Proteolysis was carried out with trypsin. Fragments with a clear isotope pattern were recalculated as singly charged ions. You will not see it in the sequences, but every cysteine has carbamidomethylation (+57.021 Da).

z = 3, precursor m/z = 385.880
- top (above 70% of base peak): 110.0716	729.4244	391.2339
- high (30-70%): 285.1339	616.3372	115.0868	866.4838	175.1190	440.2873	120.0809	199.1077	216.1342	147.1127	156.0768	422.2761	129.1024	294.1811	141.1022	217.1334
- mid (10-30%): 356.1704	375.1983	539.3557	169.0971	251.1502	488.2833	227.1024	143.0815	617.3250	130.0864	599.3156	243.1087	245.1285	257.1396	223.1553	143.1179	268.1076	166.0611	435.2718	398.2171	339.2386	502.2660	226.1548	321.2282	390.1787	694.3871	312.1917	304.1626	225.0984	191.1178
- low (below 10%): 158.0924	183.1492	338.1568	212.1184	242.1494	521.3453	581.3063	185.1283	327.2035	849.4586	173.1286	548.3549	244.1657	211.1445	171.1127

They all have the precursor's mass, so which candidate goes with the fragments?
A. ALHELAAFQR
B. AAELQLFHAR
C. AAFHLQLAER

Answer: C

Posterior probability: 99%
What each peak is: 175.1190 (y1), 304.1626 (y2), 375.1983 (y3), 488.2833 (y4), 616.3372 (y5), 729.4244 (y6), 866.4838 (y7), 143.0815 (b2), 158.0924 (y1-NH3), 599.3156 (y5-NH3), 849.4586 (y7-NH3), 115.0868 (a2), 356.1704 (internal AFH), 398.2171 (internal FHL), 110.0716 (Imm-H), 120.0809 (Imm-F)